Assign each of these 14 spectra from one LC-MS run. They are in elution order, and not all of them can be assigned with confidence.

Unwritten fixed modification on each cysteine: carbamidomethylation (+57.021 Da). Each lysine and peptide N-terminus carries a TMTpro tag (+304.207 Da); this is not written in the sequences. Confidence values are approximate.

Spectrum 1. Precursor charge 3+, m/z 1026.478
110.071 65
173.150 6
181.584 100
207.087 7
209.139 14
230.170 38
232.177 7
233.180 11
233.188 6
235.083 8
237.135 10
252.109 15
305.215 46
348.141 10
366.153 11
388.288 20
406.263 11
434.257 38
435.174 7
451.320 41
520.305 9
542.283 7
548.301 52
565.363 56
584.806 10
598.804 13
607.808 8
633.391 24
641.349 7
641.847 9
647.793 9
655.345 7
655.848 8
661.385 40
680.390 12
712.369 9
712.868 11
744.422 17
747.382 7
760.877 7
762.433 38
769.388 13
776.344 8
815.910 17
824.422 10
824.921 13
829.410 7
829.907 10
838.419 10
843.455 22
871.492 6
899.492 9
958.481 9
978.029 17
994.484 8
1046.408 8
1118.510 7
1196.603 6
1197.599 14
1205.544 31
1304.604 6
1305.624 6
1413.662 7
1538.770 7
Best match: ENITHS(+79.97)NNINNHVSCDYDNK isolated at M+1
Confidence: 99%
Theoretical neutral mass: 3075.4003 Da; Protein: PUB domain-containing protein, putative (PF3D7_1304400, Q8IES1)
Ion assignments: y1 at 451.32 | y2 at 565.36 | y3 at 680.39 | y4 at 843.46 | y5 at 958.48 | y6 at 1118.51 | y7 at 1205.54 | y8 at 1304.60 | b1 at 434.26 | b2 at 548.30 | b3 at 661.39 | b4 at 762.43 | b5 at 899.49 | b8 2+ at 647.79 | b4-H2O at 744.42 | b8-H3PO4 at 1196.60 | b8-H3PO4 2+ at 598.80 | b9-H3PO4 2+ at 655.35 | b10-H3PO4 2+ at 712.37 | b11-H3PO4 2+ at 769.39 | a1 at 406.26 | a2 at 520.31 | a3 at 633.39 | a5 at 871.49 | HV-CO internal at 209.14 | HV internal at 237.14 | NH internal at 252.11 | NNH internal at 366.15 | imm. H at 110.07 | tag ion at 305.22 | b9-H3PO4 2+ iso1 at 655.85 | b10-H3PO4 2+ iso1 at 712.87 | b8-H3PO4 iso1 at 1197.60

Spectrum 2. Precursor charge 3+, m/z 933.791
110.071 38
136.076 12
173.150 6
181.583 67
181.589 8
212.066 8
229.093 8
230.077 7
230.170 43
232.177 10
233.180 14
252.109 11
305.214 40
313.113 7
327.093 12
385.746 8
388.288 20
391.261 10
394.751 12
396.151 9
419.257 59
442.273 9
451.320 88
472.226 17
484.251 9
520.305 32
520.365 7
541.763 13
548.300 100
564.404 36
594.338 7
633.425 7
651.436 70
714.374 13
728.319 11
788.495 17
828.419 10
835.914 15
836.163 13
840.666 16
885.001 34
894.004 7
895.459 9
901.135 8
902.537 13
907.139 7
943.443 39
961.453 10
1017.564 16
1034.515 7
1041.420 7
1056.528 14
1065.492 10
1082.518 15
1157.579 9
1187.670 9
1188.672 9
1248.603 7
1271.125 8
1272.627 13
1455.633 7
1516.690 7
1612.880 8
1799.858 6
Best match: NEPS(+79.97)NDITNNQGIDNHSLK isolated at M+1
Confidence: 99%
Theoretical neutral mass: 2797.3529 Da; Protein: Ribonuclease, putative (PF3D7_0615400, C6KSZ5)
Ion assignments: y1 at 451.32 | y2 at 564.40 | y3 at 651.44 | y4 at 788.50 | y4 2+ at 394.75 | y5 at 902.54 | y6 at 1017.56 | y8 at 1187.67 | y8 2+ at 594.34 | b1 at 419.26 | b2 at 548.30 | b6 at 1041.42 | y3-H2O at 633.43 | y4-H2O 2+ at 385.75 | b4-H3PO4 at 714.37 | b5-H3PO4 at 828.42 | b6-H3PO4 at 943.44 | b7-H3PO4 at 1056.53 | b8-H3PO4 at 1157.58 | a1 at 391.26 | a2 at 520.31 | NN internal at 229.09 | ND internal at 230.08 | NH internal at 252.11 | imm. H at 110.07 | tag ion at 305.21 | y8 iso1 at 1188.67

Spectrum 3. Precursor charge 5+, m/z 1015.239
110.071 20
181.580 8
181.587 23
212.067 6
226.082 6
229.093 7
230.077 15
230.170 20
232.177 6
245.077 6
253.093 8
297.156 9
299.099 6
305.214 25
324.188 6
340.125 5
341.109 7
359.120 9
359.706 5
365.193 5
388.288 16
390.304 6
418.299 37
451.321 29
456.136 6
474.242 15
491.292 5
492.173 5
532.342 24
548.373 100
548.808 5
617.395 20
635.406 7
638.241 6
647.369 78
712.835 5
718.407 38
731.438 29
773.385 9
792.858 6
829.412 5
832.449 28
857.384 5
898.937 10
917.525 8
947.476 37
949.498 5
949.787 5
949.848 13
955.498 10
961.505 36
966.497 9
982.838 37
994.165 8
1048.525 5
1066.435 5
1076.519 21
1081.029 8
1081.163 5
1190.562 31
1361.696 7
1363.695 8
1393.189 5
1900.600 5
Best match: LNDANDENIS(+79.97)NDENNANDENNVNHINHGYNDDHLNS(+79.97)PK isolated at M+1
Confidence: 90%
Theoretical neutral mass: 5070.1572 Da; Protein: TOG domain-containing protein (PF3D7_1322200, A0A5K1K9E8)
Ion assignments: y1 at 451.32 | y2 at 548.37 | y4 at 829.41 | b1 at 418.30 | b2 at 532.34 | b3 at 647.37 | b4 at 718.41 | b5 at 832.45 | b6 at 947.48 | b7 at 1076.52 | b8 at 1190.56 | y3-H3PO4 at 617.40 | y4-H3PO4 at 731.44 | y6-H3PO4 2+ at 491.29 | y7-H3PO4 2+ at 548.81 | y11-H3PO4 2+ at 773.39 | y13-H3PO4 2+ at 898.94 | y16-H3PO4 2+ at 1081.03 | a1 at 390.30 | a7 at 1048.53 | NN internal at 229.09 | ND internal at 230.08 | DE internal at 245.08 | DH internal at 253.09 | NDE-H2O internal at 341.11 | NDE internal at 359.12 | NHI internal at 365.19 | imm. H at 110.07 | tag ion at 305.21

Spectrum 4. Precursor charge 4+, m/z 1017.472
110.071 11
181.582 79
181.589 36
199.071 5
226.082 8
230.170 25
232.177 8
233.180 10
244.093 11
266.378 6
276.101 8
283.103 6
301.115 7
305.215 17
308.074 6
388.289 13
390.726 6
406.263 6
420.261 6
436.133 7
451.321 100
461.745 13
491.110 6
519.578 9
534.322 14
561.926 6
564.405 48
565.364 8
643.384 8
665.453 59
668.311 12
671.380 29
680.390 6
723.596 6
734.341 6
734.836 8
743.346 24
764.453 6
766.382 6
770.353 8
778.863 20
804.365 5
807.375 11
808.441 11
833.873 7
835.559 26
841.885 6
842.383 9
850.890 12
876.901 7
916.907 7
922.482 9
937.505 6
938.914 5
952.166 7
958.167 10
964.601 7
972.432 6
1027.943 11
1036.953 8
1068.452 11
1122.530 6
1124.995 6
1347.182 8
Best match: TQHHNSCTTNAGSCM(+15.99)QIQDVS(+79.97)ETNEGLTLK isolated at M+1
Confidence: 65%
Lower-ranked matches: TQHHNSCTTNAGSCM(+15.99)QIQDVSET(+79.97)NEGLTLK isolated at M+1 (25%)
The fragments leave the site open.
Protein: Uncharacterized protein (PF3D7_1216400, Q8I5P3)
Ion assignments for the first candidate: y1 at 451.32 | y2 at 564.41 | y3 at 665.45 | y5 at 835.56 | y6 at 964.60 | b1 at 406.26 | b2 at 534.32 | b3 at 671.38 | b4 at 808.44 | b5 at 922.48 | b5 2+ at 461.75 | b10 2+ at 743.35 | b11 2+ at 778.86 | b11 3+ at 519.58 | b12 2+ at 807.38 | b13 2+ at 850.89 | b16 2+ at 1068.45 | b17 2+ at 1125.00 | b10-H2O 2+ at 734.34 | b10-NH3 2+ at 734.84 | b11-NH3 2+ at 770.35 | b13-H2O 2+ at 841.89 | b13-NH3 2+ at 842.38 | a3 at 643.38 | QD internal at 244.09 | M(+15.99)Q internal at 276.10 | NEG-H2O internal at 283.10 | NEG internal at 301.12 | CM(+15.99) internal at 308.07 | CM(+15.99)Q internal at 436.13 | imm. H at 110.07 | tag ion at 305.22

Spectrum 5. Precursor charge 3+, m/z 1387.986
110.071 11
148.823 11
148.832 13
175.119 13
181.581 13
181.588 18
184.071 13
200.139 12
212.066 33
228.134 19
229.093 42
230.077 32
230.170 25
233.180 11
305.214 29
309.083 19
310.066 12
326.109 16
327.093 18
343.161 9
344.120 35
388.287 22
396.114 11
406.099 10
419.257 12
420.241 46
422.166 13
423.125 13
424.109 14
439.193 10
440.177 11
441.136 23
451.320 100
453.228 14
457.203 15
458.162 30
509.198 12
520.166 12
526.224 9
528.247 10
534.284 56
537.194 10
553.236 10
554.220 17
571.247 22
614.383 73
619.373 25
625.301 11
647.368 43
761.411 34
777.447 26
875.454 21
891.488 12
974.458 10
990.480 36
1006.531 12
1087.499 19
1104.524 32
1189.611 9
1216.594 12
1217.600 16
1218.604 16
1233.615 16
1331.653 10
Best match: DNINNDNINNDNINNDNINNDNINNNNYYK isolated at M+1
Confidence: 65%
Lower-ranked matches: anything else (35%)
Ion assignments: y1 at 451.32 | y2 at 614.38 | y3 at 777.45 | y4 at 891.49 | y7 at 1233.62 | b1 at 420.24 | b2 at 534.28 | b3 at 647.37 | b4 at 761.41 | b5 at 875.45 | b6 at 990.48 | b7 at 1104.52 | b8 at 1217.60 | b9 at 1331.65 | y7-NH3 at 1216.59 | b7-NH3 at 1087.50 | a3 at 619.37 | a8 at 1189.61 | NI-CO internal at 200.14 | NI internal at 228.13 | NN internal at 229.09 | ND internal at 230.08 | DNI internal at 343.16 | NND internal at 344.12 | INND internal at 457.20 | NNDN internal at 458.16 | tag ion at 305.21 | b8 iso1 at 1218.60

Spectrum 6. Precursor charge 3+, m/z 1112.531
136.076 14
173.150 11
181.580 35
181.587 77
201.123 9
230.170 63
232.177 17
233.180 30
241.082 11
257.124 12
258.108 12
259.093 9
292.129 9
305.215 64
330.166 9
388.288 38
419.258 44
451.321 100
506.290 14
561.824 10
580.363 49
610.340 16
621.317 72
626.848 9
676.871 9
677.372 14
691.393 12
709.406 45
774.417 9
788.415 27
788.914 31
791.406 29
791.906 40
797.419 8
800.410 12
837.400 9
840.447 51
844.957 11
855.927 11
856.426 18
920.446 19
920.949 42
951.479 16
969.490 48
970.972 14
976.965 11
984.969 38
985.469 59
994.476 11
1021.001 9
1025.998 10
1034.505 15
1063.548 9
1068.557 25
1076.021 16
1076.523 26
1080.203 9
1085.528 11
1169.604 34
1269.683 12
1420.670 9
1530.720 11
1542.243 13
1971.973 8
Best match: NSDKS(+79.97)ETNDEEEVTVEMEEK isolated at M+1
Confidence: 65%
Lower-ranked matches: NSDKSET(+79.97)NDEEEVTVEMEEK isolated at M+1 (35%)
The fragments leave the site open.
Protein: Uncharacterized protein (PF3D7_0822900, Q8IB63)
Ion assignments for the first candidate: y1 at 451.32 | y2 at 580.36 | y3 at 709.41 | y4 at 840.45 | y5 at 969.49 | y6 at 1068.56 | y7 at 1169.60 | b1 at 419.26 | b2 at 506.29 | b3 at 621.32 | y3-H2O at 691.39 | y5-H2O at 951.48 | b5-H3PO4 2+ at 561.82 | b7-H3PO4 2+ at 676.87 | b9-H3PO4 2+ at 791.41 | b10-H3PO4 2+ at 855.93 | b11-H3PO4 2+ at 920.45 | b12-H3PO4 2+ at 984.97 | b13-H3PO4 2+ at 1034.51 | VT internal at 201.12 | EE-H2O internal at 241.08 | EE internal at 259.09 | EVT internal at 330.17 | tag ion at 305.22 | b7-H3PO4 2+ iso1 at 677.37 | b9-H3PO4 2+ iso1 at 791.91 | b10-H3PO4 2+ iso1 at 856.43 | b11-H3PO4 2+ iso1 at 920.95 | b12-H3PO4 2+ iso1 at 985.47

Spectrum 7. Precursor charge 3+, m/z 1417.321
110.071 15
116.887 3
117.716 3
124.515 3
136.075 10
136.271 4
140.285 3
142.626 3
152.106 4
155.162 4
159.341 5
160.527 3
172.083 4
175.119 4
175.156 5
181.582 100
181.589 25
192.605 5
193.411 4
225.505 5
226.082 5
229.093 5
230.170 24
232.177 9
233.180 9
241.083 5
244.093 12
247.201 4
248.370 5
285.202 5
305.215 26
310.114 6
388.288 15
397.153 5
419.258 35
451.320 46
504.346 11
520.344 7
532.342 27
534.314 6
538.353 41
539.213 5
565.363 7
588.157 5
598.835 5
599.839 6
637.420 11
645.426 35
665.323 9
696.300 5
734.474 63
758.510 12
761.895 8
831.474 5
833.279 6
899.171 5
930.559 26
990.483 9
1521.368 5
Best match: NILIGDHENET(+79.97)NEETYEDENELDNNGQPVSK isolated at M+2
Confidence: 60%
Lower-ranked matches: NILIGDHENETNEET(+79.97)YEDENELDNNGQPVSK isolated at M+2 (10%); NILIGDHENET(+79.97)NEETYEDENELDNN(+0.98)GQPVSK isolated at M+1 (5%); anything else (25%)
Ion assignments for the first candidate: y1 at 451.32 | y2 at 538.35 | y3 at 637.42 | y4 at 734.47 | b1 at 419.26 | b2 at 532.34 | b3 at 645.43 | b4 at 758.51 | b6 at 930.56 | b7 2+ at 534.31 | b8 2+ at 598.84 | y2-H2O at 520.34 | b11-H3PO4 2+ at 761.90 | a2 at 504.35 | EN-H2O internal at 226.08 | NN internal at 229.09 | EN internal at 244.09 | GDH internal at 310.11 | imm. H at 110.07 | imm. Y at 136.08 | tag ion at 305.22

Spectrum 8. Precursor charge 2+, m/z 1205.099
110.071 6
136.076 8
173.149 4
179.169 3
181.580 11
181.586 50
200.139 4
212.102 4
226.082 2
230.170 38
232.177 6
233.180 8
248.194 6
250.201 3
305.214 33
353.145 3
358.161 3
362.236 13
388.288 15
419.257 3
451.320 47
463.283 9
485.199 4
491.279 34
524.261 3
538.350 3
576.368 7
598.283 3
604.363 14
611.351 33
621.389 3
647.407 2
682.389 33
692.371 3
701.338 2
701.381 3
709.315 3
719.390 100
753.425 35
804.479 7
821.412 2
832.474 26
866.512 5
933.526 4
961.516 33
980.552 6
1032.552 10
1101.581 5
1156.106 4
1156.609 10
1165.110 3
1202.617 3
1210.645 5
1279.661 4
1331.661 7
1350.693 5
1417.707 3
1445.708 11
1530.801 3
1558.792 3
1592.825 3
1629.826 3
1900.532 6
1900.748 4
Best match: GELDIEAS(+79.97)TENIAACK
Confidence: 98%
Theoretical neutral mass: 2408.1792 Da; Protein: Glideosome associated protein with multiple membrane spans 1 (PF3D7_1323700, Q8IE80)
Ion assignments: y1 at 451.32 | y2 at 611.35 | y3 at 682.39 | y4 at 753.43 | y5 at 866.51 | y6 at 980.55 | y8 at 1210.65 | b1 at 362.24 | b2 at 491.28 | b3 at 604.36 | b4 at 719.39 | b5 at 832.47 | b6 at 961.52 | b7 at 1032.55 | y9-H3PO4 at 1279.66 | y10-H3PO4 at 1350.69 | y12-H3PO4 at 1592.83 | b4-H2O at 701.38 | b8-H3PO4 at 1101.58 | b9-H3PO4 at 1202.62 | b10-H3PO4 at 1331.66 | b11-H3PO4 at 1445.71 | b12-H3PO4 at 1558.79 | b13-H3PO4 at 1629.83 | a2 at 463.28 | a3 at 576.37 | a5 at 804.48 | a6 at 933.53 | parent-H3PO4 2+ at 1156.11 | ELD internal at 358.16 | tag ion at 305.21

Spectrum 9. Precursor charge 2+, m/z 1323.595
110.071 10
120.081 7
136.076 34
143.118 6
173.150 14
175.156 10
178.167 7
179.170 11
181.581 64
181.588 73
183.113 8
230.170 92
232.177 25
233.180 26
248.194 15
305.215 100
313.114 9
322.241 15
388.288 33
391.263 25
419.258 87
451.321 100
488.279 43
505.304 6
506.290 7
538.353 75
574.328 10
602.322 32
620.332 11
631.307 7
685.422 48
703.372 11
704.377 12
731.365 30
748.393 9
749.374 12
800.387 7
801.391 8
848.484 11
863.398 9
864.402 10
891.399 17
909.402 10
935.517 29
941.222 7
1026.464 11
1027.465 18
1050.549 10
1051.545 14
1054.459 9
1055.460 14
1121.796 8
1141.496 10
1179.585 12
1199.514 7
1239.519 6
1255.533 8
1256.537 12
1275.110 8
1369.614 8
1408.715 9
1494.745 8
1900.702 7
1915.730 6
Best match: NSNECYS(+79.97)GGIEDSYFSK isolated at M+1
Confidence: 95%
Theoretical neutral mass: 2644.1650 Da; Protein: Ubiquitin-like protein, putative (PF3D7_0922100, Q8I2T2)
Ion assignments: y1 at 451.32 | y2 at 538.35 | y3 at 685.42 | y4 at 848.48 | y5 at 935.52 | y6 at 1050.55 | y7 at 1179.59 | b1 at 419.26 | b2 at 506.29 | b3 at 620.33 | b4 at 749.37 | b5 at 909.40 | b2-H2O at 488.28 | b3-H2O at 602.32 | b4-H2O at 731.37 | b5-H2O at 891.40 | b6-H2O at 1054.46 | b7-H3PO4 at 1141.50 | b9-H3PO4 at 1255.53 | a1 at 391.26 | imm. F at 120.08 | imm. Y at 136.08 | tag ion at 305.22 | y6 iso1 at 1051.55 | b6-H2O iso1 at 1055.46 | b9-H3PO4 iso1 at 1256.54

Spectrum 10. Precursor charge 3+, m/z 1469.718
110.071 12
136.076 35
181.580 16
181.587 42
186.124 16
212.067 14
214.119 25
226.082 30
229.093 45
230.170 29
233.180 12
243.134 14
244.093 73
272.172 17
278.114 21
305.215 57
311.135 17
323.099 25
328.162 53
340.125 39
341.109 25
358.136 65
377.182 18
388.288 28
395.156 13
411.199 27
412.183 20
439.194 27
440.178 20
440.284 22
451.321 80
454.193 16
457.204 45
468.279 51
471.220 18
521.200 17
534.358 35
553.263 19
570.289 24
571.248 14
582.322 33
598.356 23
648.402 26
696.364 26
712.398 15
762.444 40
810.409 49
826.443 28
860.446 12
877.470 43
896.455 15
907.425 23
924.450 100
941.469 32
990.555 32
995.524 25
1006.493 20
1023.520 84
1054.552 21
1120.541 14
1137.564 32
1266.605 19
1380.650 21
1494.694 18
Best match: YNNNNVNENNVNENYVIENNVIENNVIDNNM(+15.99)K isolated at M+2
Confidence: 80%
Lower-ranked matches: anything else (20%)
Ion assignments: y1 at 451.32 | y2 at 598.36 | y3 at 712.40 | y4 at 826.44 | y5 at 941.47 | y6 at 1054.55 | b1 at 468.28 | b2 at 582.32 | b3 at 696.36 | b4 at 810.41 | b5 at 924.45 | b6 at 1023.52 | b7 at 1137.56 | b8 at 1266.61 | b9 at 1380.65 | b10 at 1494.69 | y2-CH4SO at 534.36 | y3-CH4SO at 648.40 | y4-CH4SO at 762.44 | y5-CH4SO at 877.47 | y6-CH4SO at 990.56 | b5-NH3 at 907.43 | b6-NH3 at 1006.49 | b7-NH3 at 1120.54 | a1 at 440.28 | a5 at 896.46 | a6 at 995.52 | NNV internal at 328.16 | NEN-H2O internal at 340.13 | NEN internal at 358.14 | NYV internal at 377.18 | NVNE internal at 457.20 | IENN internal at 471.22 | NENY internal at 521.20 | imm. Y at 136.08 | tag ion at 305.22

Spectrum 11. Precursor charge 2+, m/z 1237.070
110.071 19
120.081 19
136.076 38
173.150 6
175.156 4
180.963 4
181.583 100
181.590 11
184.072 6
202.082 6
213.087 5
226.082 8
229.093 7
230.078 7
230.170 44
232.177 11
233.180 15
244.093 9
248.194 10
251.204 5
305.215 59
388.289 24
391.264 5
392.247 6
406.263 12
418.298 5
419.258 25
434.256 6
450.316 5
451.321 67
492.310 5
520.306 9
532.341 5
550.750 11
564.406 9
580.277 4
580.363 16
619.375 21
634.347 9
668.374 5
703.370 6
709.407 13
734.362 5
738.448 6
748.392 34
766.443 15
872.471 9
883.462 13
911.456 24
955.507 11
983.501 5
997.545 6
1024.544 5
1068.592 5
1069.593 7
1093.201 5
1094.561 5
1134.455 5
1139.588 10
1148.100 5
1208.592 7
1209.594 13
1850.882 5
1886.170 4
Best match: NTNNYLS(+79.97)DIT(+79.97)YEEK isolated at M+1
Confidence: 99%
Theoretical neutral mass: 2471.1156 Da; Protein: Leucine-rich repeat protein (PF3D7_0612200, C6KSW6)
Ion assignments: y1 at 451.32 | y2 at 580.36 | y3 at 709.41 | y4 at 872.47 | b1 at 419.26 | b2 at 520.31 | b3 at 634.35 | b4 at 748.39 | b5 at 911.46 | b6 at 1024.54 | y5-H3PO4 at 955.51 | y6-H3PO4 at 1068.59 | b8-H3PO4 at 1208.59 | a1 at 391.26 | a2 at 492.31 | a5 at 883.46 | imm. Y at 136.08 | tag ion at 305.22 | y6-H3PO4 iso1 at 1069.59 | b8-H3PO4 iso1 at 1209.59

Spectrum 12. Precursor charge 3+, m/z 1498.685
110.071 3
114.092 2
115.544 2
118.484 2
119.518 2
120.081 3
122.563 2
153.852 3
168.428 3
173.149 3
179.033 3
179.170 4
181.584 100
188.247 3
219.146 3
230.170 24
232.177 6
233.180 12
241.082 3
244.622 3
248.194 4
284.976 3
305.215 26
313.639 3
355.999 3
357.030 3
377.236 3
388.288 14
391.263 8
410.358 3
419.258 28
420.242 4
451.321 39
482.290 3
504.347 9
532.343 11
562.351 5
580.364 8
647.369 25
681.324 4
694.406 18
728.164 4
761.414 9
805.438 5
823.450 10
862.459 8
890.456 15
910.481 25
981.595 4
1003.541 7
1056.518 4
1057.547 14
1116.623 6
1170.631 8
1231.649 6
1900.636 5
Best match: NIDNELIDDRYNESNNNCSETS(+79.97)NNLLFSENEK isolated at M+1
Confidence: 30%
Lower-ranked matches: NIDNELIDDRYNESNNNCS(+79.97)ETSNNLLFSENEK isolated at M+1 (25%); NIDNELIDDRYNES(+79.97)NNNCSETSNNLLFSENEK isolated at M+1 (15%); NIDNELIDDRYNESNNNCSET(+79.97)SNNLLFSENEK isolated at M+1 (10%); anything else (20%)
The fragments leave the site open.
Protein: Phospholipid-transporting ATPase, putative (PF3D7_1223400, Q8I5I3)
Ion assignments for the first candidate: y1 at 451.32 | y2 at 580.36 | y3 at 694.41 | y4 at 823.45 | y5 at 910.48 | y6 at 1057.55 | y7 at 1170.63 | b1 at 419.26 | b2 at 532.34 | b3 at 647.37 | b4 at 761.41 | b5 at 890.46 | b6 at 1003.54 | b7 at 1116.62 | b8 at 1231.65 | y2-H2O at 562.35 | y4-H2O at 805.44 | a1 at 391.26 | a2 at 504.35 | a5 at 862.46 | imm. F at 120.08 | tag ion at 305.22

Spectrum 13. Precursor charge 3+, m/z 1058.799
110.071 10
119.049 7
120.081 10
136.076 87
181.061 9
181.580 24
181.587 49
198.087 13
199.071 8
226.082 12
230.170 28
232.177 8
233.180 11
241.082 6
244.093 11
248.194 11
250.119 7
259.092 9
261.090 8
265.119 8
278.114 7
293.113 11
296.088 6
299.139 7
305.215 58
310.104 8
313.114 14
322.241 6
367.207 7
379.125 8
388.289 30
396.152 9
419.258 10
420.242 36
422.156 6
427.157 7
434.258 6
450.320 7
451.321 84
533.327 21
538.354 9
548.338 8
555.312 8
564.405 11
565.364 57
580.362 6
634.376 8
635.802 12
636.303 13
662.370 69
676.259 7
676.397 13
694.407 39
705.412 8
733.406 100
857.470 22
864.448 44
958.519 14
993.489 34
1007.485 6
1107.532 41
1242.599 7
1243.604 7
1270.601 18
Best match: DLEAMENYYEENT(+79.97)NDTYENK isolated at M+1
Confidence: 75%
Lower-ranked matches: DLEAMENYY(+79.97)EENTNDTYENK isolated at M+1 (20%)
The fragments leave the site open.
Protein: Multidrug resistance protein 1 (PF3D7_0523000, Q7K6A5)
Ion assignments for the first candidate: y1 at 451.32 | y2 at 565.36 | y3 at 694.41 | y4 at 857.47 | y5 at 958.52 | b1 at 420.24 | b2 at 533.33 | b3 at 662.37 | b4 at 733.41 | b5 at 864.45 | b6 at 993.49 | b7 at 1107.53 | b8 at 1270.60 | y2-NH3 at 548.34 | y3-H2O at 676.40 | a3 at 634.38 | a4 at 705.41 | a8 at 1242.60 | EN-H2O internal at 226.08 | EE-H2O internal at 241.08 | EN internal at 244.09 | NY-CO internal at 250.12 | EE internal at 259.09 | ME internal at 261.09 | TY internal at 265.12 | NY internal at 278.11 | YE internal at 293.11 | YEE internal at 422.16 | imm. Y at 136.08 | tag ion at 305.22 | a8 iso1 at 1243.60

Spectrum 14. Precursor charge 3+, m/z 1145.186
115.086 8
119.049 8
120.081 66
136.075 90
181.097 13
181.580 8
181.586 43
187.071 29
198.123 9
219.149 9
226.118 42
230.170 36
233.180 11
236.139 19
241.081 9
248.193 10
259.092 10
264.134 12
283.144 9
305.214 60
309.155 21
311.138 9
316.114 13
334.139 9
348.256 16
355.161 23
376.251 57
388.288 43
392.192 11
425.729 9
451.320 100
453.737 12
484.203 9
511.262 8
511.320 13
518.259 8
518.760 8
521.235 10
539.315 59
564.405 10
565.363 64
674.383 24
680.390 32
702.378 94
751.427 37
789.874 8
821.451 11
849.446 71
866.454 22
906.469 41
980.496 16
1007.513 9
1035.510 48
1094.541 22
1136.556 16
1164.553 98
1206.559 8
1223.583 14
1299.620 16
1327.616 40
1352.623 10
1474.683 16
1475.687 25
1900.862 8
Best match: AYYFGEEYFVTT(+79.97)PQEENNDADNK isolated at M+1
Confidence: 80%
Lower-ranked matches: AYYFGEEYFVT(+79.97)TPQEENNDADNK isolated at M+1 (20%)
The fragments leave the site open.
Protein: 26S proteasome regulatory subunit RPN2, putative (PF3D7_1466300, Q8IKH3)
Ion assignments for the first candidate: y1 at 451.32 | y2 at 565.36 | y3 at 680.39 | y4 at 751.43 | y5 at 866.45 | y6 at 980.50 | y7 at 1094.54 | y8 at 1223.58 | y9 at 1352.62 | b1 at 376.25 | b2 at 539.32 | b3 at 702.38 | b4 at 849.45 | b5 at 906.47 | b6 at 1035.51 | b7 at 1164.55 | b8 at 1327.62 | b9 at 1474.68 | y8-NH3 at 1206.56 | a1 at 348.26 | a2 at 511.32 | a3 at 674.38 | a4 at 821.45 | a6 at 1007.51 | a7 at 1136.56 | a8 at 1299.62 | GE internal at 187.07 | PQ-CO internal at 198.12 | PQ internal at 226.12 | EE-H2O internal at 241.08 | EE internal at 259.09 | YF-CO internal at 283.14 | YF internal at 311.14 | GEE internal at 316.11 | FGE internal at 334.14 | PQE internal at 355.16 | PQEE internal at 484.20 | imm. F at 120.08 | imm. Y at 136.08 | tag ion at 305.21 | b9 iso1 at 1475.69

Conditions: The specimen is from Plasmodium falciparum 3D7. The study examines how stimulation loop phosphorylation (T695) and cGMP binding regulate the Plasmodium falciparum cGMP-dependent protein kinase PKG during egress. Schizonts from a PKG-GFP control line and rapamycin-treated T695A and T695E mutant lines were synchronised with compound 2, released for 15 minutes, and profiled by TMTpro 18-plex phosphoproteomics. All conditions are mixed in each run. The protease here was trypsin. How were the spectra acquired? On Orbitrap Eclipse, using HCD.